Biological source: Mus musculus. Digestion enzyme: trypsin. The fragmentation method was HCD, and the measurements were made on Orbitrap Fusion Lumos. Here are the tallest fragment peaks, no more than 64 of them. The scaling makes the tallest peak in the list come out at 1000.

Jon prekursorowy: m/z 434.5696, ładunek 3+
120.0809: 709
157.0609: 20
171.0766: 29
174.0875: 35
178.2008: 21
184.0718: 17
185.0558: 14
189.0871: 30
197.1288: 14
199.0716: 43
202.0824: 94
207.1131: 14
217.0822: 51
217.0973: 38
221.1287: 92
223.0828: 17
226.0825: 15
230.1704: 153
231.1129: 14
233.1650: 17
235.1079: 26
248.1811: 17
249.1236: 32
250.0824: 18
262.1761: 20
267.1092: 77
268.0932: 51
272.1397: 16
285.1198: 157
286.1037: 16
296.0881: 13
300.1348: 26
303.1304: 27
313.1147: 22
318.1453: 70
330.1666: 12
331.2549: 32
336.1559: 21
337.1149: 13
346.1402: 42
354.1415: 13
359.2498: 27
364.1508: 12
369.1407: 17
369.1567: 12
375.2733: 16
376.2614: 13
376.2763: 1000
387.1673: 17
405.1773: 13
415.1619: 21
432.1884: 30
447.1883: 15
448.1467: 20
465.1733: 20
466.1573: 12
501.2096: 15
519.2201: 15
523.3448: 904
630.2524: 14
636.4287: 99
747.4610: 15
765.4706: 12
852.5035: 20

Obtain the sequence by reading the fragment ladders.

The neutral mass is 1300.687 Da for the 3+ precursor at m/z 434.5696.

Stepping through the y ions from the C-terminus, beginning from water plus a proton (19.018):
y1 376.2763: +357.2585 = K(+229.16)
y2 523.3448: +147.0685 = F
y3 636.4287: +113.0839 = L/I
y4 765.4706: +129.0419 = E
y5 852.5035: +87.0329 = S
Difference between MH+ and the last y ion: 449.19 = unidentified residues

b ladder from the N-terminus, baseline proton = 1.007:
b2 202.0824: +201.0751 = a gap consistent with N + S
b3 303.1304: +101.0480 = T

b 303.1304 plus y 852.5035 differs from the neutral mass plus two protons by 147.07 = F

That gives (201.0751 Da)TFSELFK(tmt); these steps do not settle the rest. L stands for leucine or isoleucine, which have the same mass.

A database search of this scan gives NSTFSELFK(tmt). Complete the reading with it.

- NS: calculated 201.075, observed 201.0751
Calculated mass 1300.687 Da; observed 1300.687 Da.

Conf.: 0.99
Marked peaks:
120.0809  Imm-F
171.0766  int ST-H2O
174.0875  a(2)
184.0718  b(2)-H2O
185.0558  b(2)-NH3
189.0871  int ST
199.0716  int SE-H2O
202.0824  b(2)
207.1131  int FS-CO
217.0822  int SE
217.0973  int FS-H2O
221.1287  int TF-CO
230.1704  whole tag
231.1129  int TF-H2O
235.1079  int FS
249.1236  int TF
262.1761  y(2)²⁺
285.1198  b(3)-H2O
286.1037  b(3)-NH3
303.1304  b(3)
318.1453  int STF-H2O
330.1666  int SEL
336.1559  int STF
346.1402  int FSE-H2O
359.2498  y(1)-NH3
364.1508  int FSE
376.2763  y(1)
432.1884  b(4)-H2O
519.2201  b(5)-H2O
523.3448  y(2)
636.4287  y(3)
747.4610  y(4)-H2O
765.4706  y(4)
852.5035  y(5)